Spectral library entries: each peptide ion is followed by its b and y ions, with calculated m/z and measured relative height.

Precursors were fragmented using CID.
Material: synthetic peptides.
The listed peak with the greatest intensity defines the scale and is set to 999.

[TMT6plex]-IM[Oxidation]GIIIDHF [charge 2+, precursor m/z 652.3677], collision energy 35
303.145	200	y2
343.254	140	b1
379.216	20	y6^2
418.172	120	y3
481.244	20	y8^2
490.290	40	b2
531.256	90	y4
547.311	130	b3
569.828	999	b8^2
660.395	120	b4
773.479	220	b5
814.446	20	y7
886.563	330	b6
961.481	210	y8
1001.590	689	b7
1138.649	20	b8

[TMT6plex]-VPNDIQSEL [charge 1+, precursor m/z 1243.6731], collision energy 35
476.235	20	y4
540.334	40	b3
655.361	889	b4
768.445	320	b5
896.504	400	b6
915.442	999	y8
983.536	210	b7
1112.578	689	b8

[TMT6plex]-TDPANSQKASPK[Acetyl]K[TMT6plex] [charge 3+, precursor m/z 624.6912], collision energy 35
322.221	240	y3^2
365.737	150	y4^2
376.276	100	y1
465.303	20	y6^2
529.332	20	y7^2
536.285	180	b8^2
543.298	10	b3
546.381	999	y2
571.804	350	b9^2
572.848	110	y8^2
614.335	40	b4
615.320	440	b10^2
643.434	869	y3
663.846	10	b11^2
713.914	40	y11^2
730.466	300	y4
748.899	50	b12^2
771.428	10	y12^2
801.503	100	y5
1071.563	10	b8
1142.600	50	b9
1229.632	50	b10

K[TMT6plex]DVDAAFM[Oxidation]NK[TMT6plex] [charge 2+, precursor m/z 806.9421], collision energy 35
376.276	80	y1
463.752	40	y6^2
473.292	60	b2
488.769	10	b7^2
570.800	50	y8^2
619.308	30	b9^2
637.354	80	y3
758.425	999	b5
784.422	30	y4
855.460	10	y5
976.530	40	b7
1123.566	20	b8
1140.592	30	y8
1237.608	20	b9

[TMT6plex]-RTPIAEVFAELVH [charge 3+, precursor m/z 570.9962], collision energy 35
255.145	30	y2
368.229	10	y3
384.750	10	b5^2
386.271	10	b1
407.727	10	y7^2
449.271	60	b6^2
472.248	10	y8^2
497.272	10	y4
498.806	50	b7^2
507.766	20	y9^2
607.858	40	b9^2
672.380	699	b10^2
697.456	10	b4
715.377	70	y6
728.922	999	b11^2
778.456	859	b12^2
897.536	10	b6
996.604	10	b7

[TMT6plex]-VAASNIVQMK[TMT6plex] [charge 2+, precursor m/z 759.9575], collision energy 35
329.239	480	b1
376.276	500	y1
400.276	440	b2
471.313	390	b3
507.316	509	y2
524.805	20	y7^2
558.345	260	b4
595.842	10	y9^2
635.375	669	y3
672.388	460	b5
734.443	689	y4
785.472	619	b6
847.527	200	y5
884.540	669	b7
961.570	270	y6
1012.599	450	b8
1048.602	529	y7
1119.639	460	y8
1143.639	240	b9
1190.677	999	y9

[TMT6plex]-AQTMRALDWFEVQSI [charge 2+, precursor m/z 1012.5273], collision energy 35
347.193	10	y3
429.266	30	b2
446.261	10	y4
501.292	20	b7^2
558.805	390	b8^2
651.845	80	b9^2
661.354	30	b4
722.372	10	y6
725.379	160	b10^2
789.900	749	b11^2
798.398	10	y13^2
817.455	30	b5
839.435	430	b12^2
862.427	20	y14^2
888.492	20	b6
903.464	999	b13^2
908.451	80	y7
946.980	430	b14^2
1001.576	30	b7
1116.603	559	b8
1136.562	10	y9
1302.683	60	b9
1363.700	20	y11
1449.751	80	b10
1494.741	10	y12
1578.794	110	b11
1595.789	20	y13
1677.862	100	b12

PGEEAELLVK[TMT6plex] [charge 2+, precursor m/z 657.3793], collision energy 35
284.124	90	b3
376.276	759	y1
413.167	170	b4
475.344	999	y2
484.204	120	b5
515.821	20	y7^2
588.428	719	y3
613.246	280	b6
701.512	430	y4
726.330	360	b7
830.555	260	y5
839.415	609	b8
901.592	160	y6
938.483	509	b9
1030.635	50	y7
1159.677	20	y8
1216.699	10	y9

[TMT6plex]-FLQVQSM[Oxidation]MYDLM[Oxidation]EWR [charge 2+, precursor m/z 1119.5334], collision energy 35
361.198	200	y2
377.239	200	b1
490.241	400	y3
618.381	599	b3
717.450	400	b4
750.360	599	y5
845.508	400	b5
1079.576	999	b7
1393.558	200	y10
1488.706	599	b10